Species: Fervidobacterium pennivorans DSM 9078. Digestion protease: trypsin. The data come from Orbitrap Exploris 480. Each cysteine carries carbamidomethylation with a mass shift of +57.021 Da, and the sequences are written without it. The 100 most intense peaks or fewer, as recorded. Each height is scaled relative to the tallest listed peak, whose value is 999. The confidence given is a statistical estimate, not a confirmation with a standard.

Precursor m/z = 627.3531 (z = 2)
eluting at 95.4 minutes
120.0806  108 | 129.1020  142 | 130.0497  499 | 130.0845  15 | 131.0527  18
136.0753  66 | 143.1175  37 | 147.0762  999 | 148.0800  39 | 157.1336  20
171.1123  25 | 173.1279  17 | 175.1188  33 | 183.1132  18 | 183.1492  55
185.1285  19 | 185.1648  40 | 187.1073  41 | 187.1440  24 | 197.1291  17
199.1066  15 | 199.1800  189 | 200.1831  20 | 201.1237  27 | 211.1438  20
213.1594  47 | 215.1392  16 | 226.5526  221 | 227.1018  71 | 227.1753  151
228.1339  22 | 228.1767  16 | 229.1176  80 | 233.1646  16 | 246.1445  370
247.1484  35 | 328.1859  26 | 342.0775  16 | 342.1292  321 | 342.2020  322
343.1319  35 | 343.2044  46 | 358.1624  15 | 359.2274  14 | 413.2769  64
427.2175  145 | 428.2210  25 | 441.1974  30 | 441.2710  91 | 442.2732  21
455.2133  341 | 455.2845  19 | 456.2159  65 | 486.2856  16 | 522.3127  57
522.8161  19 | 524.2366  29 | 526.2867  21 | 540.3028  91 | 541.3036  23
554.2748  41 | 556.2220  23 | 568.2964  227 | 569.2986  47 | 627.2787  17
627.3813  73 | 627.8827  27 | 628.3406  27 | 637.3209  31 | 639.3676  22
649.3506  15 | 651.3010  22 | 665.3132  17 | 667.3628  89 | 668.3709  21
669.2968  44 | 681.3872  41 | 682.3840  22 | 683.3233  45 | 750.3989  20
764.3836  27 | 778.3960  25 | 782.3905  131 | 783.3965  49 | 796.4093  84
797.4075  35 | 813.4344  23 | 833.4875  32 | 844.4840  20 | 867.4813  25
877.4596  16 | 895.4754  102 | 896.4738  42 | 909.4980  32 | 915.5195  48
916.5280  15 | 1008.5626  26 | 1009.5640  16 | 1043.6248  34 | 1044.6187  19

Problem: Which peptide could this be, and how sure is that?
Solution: ILDVPEDIIVQ
Estimated confidence: 0.99
Close rivals: none close

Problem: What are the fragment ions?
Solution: 130.0497 (y1-NH3), 131.0527 (y1-NH3 13C), 147.0762 (y1), 148.0800 (y1 13C), 185.1648 (internal-IV-CO), 197.1291 (internal-VP), 199.1066 (internal-PE-CO), 199.1800 (a2), 200.1831 (a2 13C), 213.1594 (internal-IV), 227.1018 (internal-PE), 227.1753 (b2), 228.1339 (y2-H2O), 228.1767 (b2 13C), 229.1176 (y2-NH3), 246.1445 (y2), 247.1484 (y2 13C), 328.1859 (internal-LDV), 342.1292 (internal-PED), 342.2020 (b3), 343.1319 (internal-PED 13C), 343.2044 (b3 13C), 358.1624 (internal-EDI), 359.2274 (y3), 413.2769 (a4), 441.1974 (internal-DVPE), 441.2710 (b4), 442.2732 (b4 13C), 455.2133 (internal-PEDI), 455.2845 (y4-NH3), 456.2159 (internal-PEDI 13C), 568.2964 (internal-PEDII), 569.2986 (internal-PEDII 13C), 639.3676 (a6), 649.3506 (b6-H2O), 667.3628 (b6), 668.3709 (b6 13C), 764.3836 (b7-H2O), 782.3905 (b7), 783.3965 (b7 13C), 796.4093 (y7-NH3), 797.4075 (y7-NH3 13C), 813.4344 (y7), 867.4813 (a8), 877.4596 (b8-H2O), 895.4754 (b8), 896.4738 (b8 13C), 1008.5626 (b9), 1009.5640 (b9 13C)

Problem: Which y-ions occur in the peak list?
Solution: y1, y2, y3 and y7.